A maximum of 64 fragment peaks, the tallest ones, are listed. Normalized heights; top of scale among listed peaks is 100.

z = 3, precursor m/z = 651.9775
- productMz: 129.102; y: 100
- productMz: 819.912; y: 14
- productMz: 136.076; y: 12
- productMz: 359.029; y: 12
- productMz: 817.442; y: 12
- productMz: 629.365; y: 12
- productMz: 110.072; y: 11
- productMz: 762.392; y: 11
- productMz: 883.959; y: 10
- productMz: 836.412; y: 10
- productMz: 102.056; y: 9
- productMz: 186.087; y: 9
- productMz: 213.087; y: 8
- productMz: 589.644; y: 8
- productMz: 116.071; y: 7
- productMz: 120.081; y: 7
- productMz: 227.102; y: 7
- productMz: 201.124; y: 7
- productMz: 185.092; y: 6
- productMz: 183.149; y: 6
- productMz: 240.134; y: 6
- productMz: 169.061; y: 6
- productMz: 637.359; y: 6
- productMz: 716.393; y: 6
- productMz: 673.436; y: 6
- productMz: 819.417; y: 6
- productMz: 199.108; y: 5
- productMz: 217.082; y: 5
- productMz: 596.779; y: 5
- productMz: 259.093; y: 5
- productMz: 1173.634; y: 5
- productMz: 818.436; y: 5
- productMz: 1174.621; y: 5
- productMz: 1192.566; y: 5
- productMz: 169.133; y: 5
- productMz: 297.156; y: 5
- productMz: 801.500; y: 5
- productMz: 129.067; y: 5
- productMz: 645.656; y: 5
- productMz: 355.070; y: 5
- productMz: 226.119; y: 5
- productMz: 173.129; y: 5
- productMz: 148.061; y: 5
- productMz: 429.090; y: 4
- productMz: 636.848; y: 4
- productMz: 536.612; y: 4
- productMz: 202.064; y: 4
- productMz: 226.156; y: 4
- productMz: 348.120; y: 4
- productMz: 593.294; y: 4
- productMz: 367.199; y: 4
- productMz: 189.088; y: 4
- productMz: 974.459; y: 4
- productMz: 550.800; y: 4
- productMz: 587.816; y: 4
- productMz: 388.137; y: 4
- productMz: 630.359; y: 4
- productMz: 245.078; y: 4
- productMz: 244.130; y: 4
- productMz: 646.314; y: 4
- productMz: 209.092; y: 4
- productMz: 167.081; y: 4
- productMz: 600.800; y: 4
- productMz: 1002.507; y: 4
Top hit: KVEEEFPDLSKHNNHM [about even]
Precursor neutral mass: 1952.911 Da
Interpreted peaks:
- productMz: 129.102; y: 100; ion: ?
- productMz: 819.912; y: 14; ion: ?
- productMz: 136.076; y: 12; ion: ?
- productMz: 359.029; y: 12; ion: ?
- productMz: 817.442; y: 12; ion: ?
- productMz: 629.365; y: 12; ion: ?
- productMz: 110.072; y: 11; ion: Imm-H
- productMz: 762.392; y: 11; ion: ?
- productMz: 883.959; y: 10; ion: ?
- productMz: 836.412; y: 10; ion: ?
- productMz: 102.056; y: 9; ion: Imm-E
- productMz: 186.087; y: 9; ion: ?
- productMz: 213.087; y: 8; ion: ?
- productMz: 589.644; y: 8; ion: ?
- productMz: 116.071; y: 7; ion: ?
- productMz: 120.081; y: 7; ion: Imm-F
- productMz: 227.102; y: 7; ion: ?
- productMz: 201.124; y: 7; ion: ?
- productMz: 185.092; y: 6; ion: ?
- productMz: 183.149; y: 6; ion: ?
- productMz: 240.134; y: 6; ion: ?
- productMz: 169.061; y: 6; ion: ?
- productMz: 637.359; y: 6; ion: ?
- productMz: 716.393; y: 6; ion: ?
- productMz: 673.436; y: 6; ion: ?
- productMz: 819.417; y: 6; ion: ?
- productMz: 199.108; y: 5; ion: ?
- productMz: 217.082; y: 5; ion: ?
- productMz: 596.779; y: 5; ion: y10 2+
- productMz: 259.093; y: 5; ion: ?
- productMz: 1173.634; y: 5; ion: ?
- productMz: 818.436; y: 5; ion: ?
- productMz: 1174.621; y: 5; ion: ?
- productMz: 1192.566; y: 5; ion: y10
- productMz: 169.133; y: 5; ion: ?
- productMz: 297.156; y: 5; ion: ?
- productMz: 801.500; y: 5; ion: ?
- productMz: 129.067; y: 5; ion: ?
- productMz: 645.656; y: 5; ion: ?
- productMz: 355.070; y: 5; ion: ?
- productMz: 226.119; y: 5; ion: ?
- productMz: 173.129; y: 5; ion: ?
- productMz: 148.061; y: 5; ion: ?
- productMz: 429.090; y: 4; ion: ?
- productMz: 636.848; y: 4; ion: ?
- productMz: 536.612; y: 4; ion: ?
- productMz: 202.064; y: 4; ion: ?
- productMz: 226.156; y: 4; ion: ?
- productMz: 348.120; y: 4; ion: ?
- productMz: 593.294; y: 4; ion: ?
- productMz: 367.199; y: 4; ion: ?
- productMz: 189.088; y: 4; ion: ?
- productMz: 974.459; y: 4; ion: b8
- productMz: 550.800; y: 4; ion: ?
- productMz: 587.816; y: 4; ion: ?
- productMz: 388.137; y: 4; ion: ?
- productMz: 630.359; y: 4; ion: ?
- productMz: 245.078; y: 4; ion: ?
- productMz: 244.130; y: 4; ion: ?
- productMz: 646.314; y: 4; ion: ?
- productMz: 209.092; y: 4; ion: ?
- productMz: 167.081; y: 4; ion: ?
- productMz: 600.800; y: 4; ion: ?
- productMz: 1002.507; y: 4; ion: ?

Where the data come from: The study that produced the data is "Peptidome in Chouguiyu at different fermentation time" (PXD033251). Sample origin: Siniperca chuatsi. Experimental condition: material: fermented fish (Chouguiyu); treatment: spontaneous fermentation; time: 8 days fermentation; extract: peptide extract (0.01 M HCl, ethanol deproteinised). Measurement was carried out with no protease digestion. Spectra were acquired by HCD fragmentation; the instrument was Q Exactive HF.